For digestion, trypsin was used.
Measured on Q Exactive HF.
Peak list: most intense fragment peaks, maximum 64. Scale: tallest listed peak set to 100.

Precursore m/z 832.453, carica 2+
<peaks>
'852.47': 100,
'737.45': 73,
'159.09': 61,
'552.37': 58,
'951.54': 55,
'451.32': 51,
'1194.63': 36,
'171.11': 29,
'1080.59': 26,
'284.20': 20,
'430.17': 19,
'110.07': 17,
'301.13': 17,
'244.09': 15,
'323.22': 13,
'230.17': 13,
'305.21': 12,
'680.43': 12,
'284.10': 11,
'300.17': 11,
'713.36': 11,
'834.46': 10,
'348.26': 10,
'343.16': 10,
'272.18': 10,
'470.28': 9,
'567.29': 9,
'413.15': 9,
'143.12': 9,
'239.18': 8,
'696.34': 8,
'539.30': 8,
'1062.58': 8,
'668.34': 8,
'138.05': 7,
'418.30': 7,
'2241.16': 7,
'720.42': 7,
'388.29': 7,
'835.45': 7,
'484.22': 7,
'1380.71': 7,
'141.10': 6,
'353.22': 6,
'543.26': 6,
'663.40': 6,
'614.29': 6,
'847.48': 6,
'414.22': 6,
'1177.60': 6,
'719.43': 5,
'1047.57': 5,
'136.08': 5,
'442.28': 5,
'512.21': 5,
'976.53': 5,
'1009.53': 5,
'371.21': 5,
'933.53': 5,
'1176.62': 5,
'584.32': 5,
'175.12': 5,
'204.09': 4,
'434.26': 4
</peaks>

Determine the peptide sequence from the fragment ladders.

Precursor m/z = 832.453, charge = 2+, neutral mass = 1662.891 Da.

The y-ion series, read from the C-terminus, with a start of 19.018 (water plus a proton):
y1 451.32: +432.30 = K(+304.21)
y2 552.37: +101.05 = T
y3 680.43: +128.06 = Q
y4 737.45: +57.02 = G
y5 852.47: +115.02 = D
y6 951.54: +99.07 = V
y7 1080.59: +129.05 = E
y8 1194.63: +114.04 = N
y9 1380.71: +186.08 = W
Gap from the last y ion to MH+: 283.19 = unidentified residues

b ions: N-terminus first, starting mass one proton (1.007):
b2 171.11: +170.10 = possibly A + V, or G + L/I (order not shown)
b3 284.20: +113.09 = L/I
b4 470.28: +186.08 = W
b5 584.32: +114.04 = N
b6 713.36: +129.04 = E

From these steps alone: (170.10 Da)LWNEVDGQTK(tmtpro). Each L may be isoleucine.

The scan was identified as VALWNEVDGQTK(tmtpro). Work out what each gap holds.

- VA: calculated 170.106, observed 170.10
Calculated mass 1662.890 Da; observed 1662.891 Da.

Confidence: secure
Fragment assignments:
y1: 451.32
y2: 552.37
y3: 680.43
y4: 737.45
y5: 852.47
y6: 951.54
y7: 1080.59
y8: 1194.63
y9: 1380.71
b2: 171.11
b3: 284.20
b4: 470.28
b5: 584.32
b6: 713.36
y3-NH3: 663.40
y4-H2O: 719.43
y4-NH3: 720.42
y5-H2O: 834.46
y5-NH3: 835.45
y6-H2O: 933.53
y7-H2O: 1062.58
y8-H2O: 1176.62
y8-NH3: 1177.60
b5-NH3: 567.29
b6-NH3: 696.34
a2: 143.12
a4: 442.28
int NE: 244.09
int LW-CO: 272.18
int LW: 300.17
int WN: 301.13
int NEV: 343.16
int ALW: 371.21
int LWN: 414.22
int WNE: 430.17
int LWNE: 543.26
imm W: 159.09
intact tag: 305.21